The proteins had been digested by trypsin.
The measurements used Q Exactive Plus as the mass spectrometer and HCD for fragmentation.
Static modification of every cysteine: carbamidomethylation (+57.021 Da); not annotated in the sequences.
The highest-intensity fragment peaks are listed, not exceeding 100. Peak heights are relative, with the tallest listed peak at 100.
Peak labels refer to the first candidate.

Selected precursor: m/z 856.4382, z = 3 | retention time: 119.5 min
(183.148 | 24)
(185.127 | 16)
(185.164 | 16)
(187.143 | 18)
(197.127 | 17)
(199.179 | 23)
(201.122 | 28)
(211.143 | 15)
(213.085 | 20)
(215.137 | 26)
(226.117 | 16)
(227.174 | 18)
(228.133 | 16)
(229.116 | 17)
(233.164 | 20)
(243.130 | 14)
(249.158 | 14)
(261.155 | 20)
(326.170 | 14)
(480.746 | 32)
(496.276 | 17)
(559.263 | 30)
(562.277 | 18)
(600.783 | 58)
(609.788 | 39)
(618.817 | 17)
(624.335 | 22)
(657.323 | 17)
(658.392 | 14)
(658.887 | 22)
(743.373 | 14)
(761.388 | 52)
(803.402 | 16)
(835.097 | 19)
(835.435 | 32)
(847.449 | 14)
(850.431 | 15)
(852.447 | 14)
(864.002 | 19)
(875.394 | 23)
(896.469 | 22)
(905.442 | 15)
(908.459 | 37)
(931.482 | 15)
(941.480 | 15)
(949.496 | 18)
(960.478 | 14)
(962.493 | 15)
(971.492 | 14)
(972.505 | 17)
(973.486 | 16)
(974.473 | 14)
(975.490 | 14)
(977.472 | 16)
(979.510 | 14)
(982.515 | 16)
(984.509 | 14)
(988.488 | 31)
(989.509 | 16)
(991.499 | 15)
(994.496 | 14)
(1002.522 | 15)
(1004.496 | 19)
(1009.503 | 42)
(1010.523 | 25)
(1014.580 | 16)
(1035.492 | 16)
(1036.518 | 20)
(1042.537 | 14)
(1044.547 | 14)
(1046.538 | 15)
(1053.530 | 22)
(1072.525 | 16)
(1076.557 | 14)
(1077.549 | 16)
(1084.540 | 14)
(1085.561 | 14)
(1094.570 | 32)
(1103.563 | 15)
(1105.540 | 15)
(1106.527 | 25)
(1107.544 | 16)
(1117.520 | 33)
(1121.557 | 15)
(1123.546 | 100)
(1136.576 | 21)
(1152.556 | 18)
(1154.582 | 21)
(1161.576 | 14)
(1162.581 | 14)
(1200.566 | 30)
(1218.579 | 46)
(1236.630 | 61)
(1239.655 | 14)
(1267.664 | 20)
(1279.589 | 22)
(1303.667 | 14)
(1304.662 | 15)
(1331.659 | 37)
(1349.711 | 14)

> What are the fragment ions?
internal TI-CO: 187.143
internal TI-H2O: 197.127
internal II-CO: 199.179
internal TI: 215.137
internal II: 227.174
internal NI: 228.133
internal LE: 243.130
y4: 496.276
b9^2+: 559.263
y9^2+: 562.277
b10-H2O^2+: 600.783
b10^2+: 609.788
y10^2+: 618.817
y5: 624.335
b11-H2O^2+: 657.323
y6-H2O: 743.373
y6: 761.388
precursor-CH4SO^3+: 835.097
precursor-CH4SO^3+ M+1: 835.435
precursor-H2O^3+: 850.431
b7: 875.394
y7: 908.459
y16-NH3^2+: 973.486
b8: 988.488
y8-H2O: 991.499
y8: 1009.503
b17^2+: 1036.518
y17^2+: 1046.538
b9-CH4SO: 1053.530
y18-NH3^2+: 1094.570
y9-H2O: 1105.540
y9-NH3: 1106.527
b9: 1117.520
y9: 1123.546
b19-H2O^2+: 1152.556
b19^2+: 1161.576
b10-H2O: 1200.566
b10: 1218.579
y10: 1236.630
b11-CH4SO: 1267.664
a11: 1303.667
a11 M+1: 1304.662
b11: 1331.659
y11: 1349.711

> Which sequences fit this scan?
M[+15.9949]SQLERNIETIINTFHQYSVK 0.99

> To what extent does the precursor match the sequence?
The m/z calculates to 856.4356, so the error is +3.0 ppm.

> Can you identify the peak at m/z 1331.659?
m/z 1331.659 is due to b11, that is, the first 11 residues (MSQLERNIETI), charge 1+.